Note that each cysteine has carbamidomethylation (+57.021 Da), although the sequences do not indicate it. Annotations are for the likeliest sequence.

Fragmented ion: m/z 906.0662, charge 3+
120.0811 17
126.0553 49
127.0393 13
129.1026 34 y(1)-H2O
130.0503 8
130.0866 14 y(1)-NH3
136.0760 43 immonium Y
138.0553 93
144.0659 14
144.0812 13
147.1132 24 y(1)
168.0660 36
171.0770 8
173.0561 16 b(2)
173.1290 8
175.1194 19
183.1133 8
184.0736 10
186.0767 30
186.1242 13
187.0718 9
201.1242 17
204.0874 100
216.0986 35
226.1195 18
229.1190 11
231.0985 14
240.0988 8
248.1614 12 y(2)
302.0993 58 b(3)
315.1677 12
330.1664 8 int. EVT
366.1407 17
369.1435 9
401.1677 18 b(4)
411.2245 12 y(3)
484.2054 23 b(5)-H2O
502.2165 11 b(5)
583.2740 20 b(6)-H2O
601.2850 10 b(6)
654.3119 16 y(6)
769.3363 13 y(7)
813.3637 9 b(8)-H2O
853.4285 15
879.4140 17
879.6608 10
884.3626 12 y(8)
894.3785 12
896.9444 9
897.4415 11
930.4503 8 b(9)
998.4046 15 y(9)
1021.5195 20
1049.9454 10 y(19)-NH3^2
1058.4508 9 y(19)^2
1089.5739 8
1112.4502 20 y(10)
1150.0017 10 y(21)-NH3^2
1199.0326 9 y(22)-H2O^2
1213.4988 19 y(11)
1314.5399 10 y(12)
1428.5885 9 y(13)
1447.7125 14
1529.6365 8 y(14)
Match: DGEVTVTEVEQTNTTNNDDGGEYTK - very high, 99%
Calculated mass: 2715.1631 Da | Intensity explained: 41% | Bond coverage: 18 of 24 | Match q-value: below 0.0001 | Protein match: LIM zinc-binding domain-containing protein (A0A8R1WIG1) | Position in protein: 31-55 | Taxon: Bombyx mori

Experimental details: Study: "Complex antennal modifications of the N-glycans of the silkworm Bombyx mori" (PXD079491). This one is from Bombyx mori. Sample conditions: extract: HILIC glycopeptide enrichment, trypsin in-solution digest. Proteins were subjected to digestion with trypsin. These are HCD spectra acquired on Q Exactive HF.